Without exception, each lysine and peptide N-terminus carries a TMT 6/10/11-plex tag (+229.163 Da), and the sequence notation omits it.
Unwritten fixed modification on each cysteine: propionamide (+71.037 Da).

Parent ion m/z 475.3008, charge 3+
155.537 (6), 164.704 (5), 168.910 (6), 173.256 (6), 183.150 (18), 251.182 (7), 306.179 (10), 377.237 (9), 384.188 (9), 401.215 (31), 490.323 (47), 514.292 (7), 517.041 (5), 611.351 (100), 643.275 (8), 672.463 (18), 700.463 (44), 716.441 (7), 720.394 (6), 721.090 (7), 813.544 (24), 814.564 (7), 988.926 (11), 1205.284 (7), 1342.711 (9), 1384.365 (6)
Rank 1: FIPLIPIPER - confident, 99%
Elemental formula: C67[13C]4H115N14[15N]O15; Mass error: +0.3 ppm; Share of listed intensity explained: 69%; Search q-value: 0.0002; From protein: Contactin-1 (Cntn1, P12960); Position in protein: 226-235; Precursor neutral mass: 1422.881 Da; Order not fixed by the main ion series: P3-L4, P6-I7, P8-R10
Assignments: 306.179 y_5^2+ | 377.237 b_1 | 384.188 y_3-NH3 | 401.215 y_3 | 490.323 b_2 | 611.351 y_5 | 672.463 a_4 | 700.463 b_4 | 813.544 b_5

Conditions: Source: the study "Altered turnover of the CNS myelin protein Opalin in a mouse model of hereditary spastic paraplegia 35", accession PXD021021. The sample derives from Mus musculus. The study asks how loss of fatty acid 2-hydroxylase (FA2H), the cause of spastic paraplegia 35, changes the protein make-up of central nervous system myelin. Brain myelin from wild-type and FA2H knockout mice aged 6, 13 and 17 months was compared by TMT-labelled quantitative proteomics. Sample details: material: brain myelin; mixed conditions: wild type and FA2H knockout at 6, 13 and 17 months. Peptides were generated by digestion with trypsin. MS instrument: LTQ Orbitrap Velos. Peaks come from MaxQuant's processed lists, in which most multiply charged fragments are given as 1+.